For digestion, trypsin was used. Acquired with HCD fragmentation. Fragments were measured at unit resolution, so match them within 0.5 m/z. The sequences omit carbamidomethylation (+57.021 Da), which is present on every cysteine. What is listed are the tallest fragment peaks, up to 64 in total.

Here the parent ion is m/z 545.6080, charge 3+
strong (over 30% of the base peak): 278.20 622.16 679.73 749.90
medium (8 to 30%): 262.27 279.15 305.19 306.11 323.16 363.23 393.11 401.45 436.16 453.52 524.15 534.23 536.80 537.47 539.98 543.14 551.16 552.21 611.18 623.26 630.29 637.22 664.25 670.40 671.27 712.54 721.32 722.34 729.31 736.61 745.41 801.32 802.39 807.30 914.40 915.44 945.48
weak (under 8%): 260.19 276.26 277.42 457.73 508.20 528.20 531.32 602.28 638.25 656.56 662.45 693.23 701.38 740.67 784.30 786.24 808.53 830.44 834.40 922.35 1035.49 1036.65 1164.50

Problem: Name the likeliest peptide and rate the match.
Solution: HGQLDAVIHRDDMK, probability 0.99

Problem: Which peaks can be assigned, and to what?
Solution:
278.20: y2 +MK
393.11: y3 +D
508.20: y4 +D
664.25: y5 +R
801.32: y6 +H
914.40: y7 +I
457.73: y7(2+)
543.14: y9(2+) +AV
323.16: b3 +HGQ
436.16: b4 +L
551.16: b5 +D
276.26: b5(2+)
721.32: b7 +AV
834.40: b8 +I
679.73: b12(2+)
453.52: b12(3+)
260.19: y2-18
784.30: y6-17
305.19: b3-18
670.40: b12-18(2+)
622.16: b6 or b11(2+)
552.21: b5 M+1
722.34: b7 M+1
802.39: y6 M+1
915.44: y7 M+1